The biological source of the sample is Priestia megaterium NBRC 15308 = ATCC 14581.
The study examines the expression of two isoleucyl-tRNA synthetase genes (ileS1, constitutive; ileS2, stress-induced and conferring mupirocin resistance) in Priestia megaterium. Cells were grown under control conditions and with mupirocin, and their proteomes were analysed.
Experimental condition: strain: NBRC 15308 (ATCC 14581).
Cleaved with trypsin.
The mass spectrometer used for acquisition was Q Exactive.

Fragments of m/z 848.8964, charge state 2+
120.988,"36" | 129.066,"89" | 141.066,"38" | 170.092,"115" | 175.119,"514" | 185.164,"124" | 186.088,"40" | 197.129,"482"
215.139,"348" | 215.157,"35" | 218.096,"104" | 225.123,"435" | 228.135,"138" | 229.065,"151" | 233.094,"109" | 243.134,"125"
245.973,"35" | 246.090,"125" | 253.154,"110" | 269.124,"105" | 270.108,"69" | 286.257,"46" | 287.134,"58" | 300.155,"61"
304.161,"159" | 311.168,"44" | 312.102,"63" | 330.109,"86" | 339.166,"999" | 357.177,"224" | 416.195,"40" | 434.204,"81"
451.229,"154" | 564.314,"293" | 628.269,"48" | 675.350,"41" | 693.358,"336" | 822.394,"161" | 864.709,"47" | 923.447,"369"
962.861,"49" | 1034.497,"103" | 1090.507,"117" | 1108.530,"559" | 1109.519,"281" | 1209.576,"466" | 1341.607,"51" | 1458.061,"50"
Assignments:
mz,ion
175.119,y1
304.161,y2
451.229,y3
564.314,y4
693.358,y5
822.394,y6
923.447,y7
1108.530,y9
1209.576,y10
243.134,b2
357.177,b3
287.134,y2-NH3
434.204,y3-NH3
675.350,y5-H2O
1090.507,y9-H2O
225.123,b2-H2O
339.166,b3-H2O
215.139,a2
186.088,GQ internal
218.096,NM-CO internal
228.135,LN internal
233.094,MT internal
246.090,NM internal
Possible peptides:
* ELNMTGQTEELFER	0.99
Molecular formula: C71H113N19O27S
Theoretical neutral mass: 1695.7774 Da
Precursor error: +0.5 ppm
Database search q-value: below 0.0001
From protein: Septation ring formation regulator EzrA (ezrA, A0A0B6ASJ0)
Species: Priestia megaterium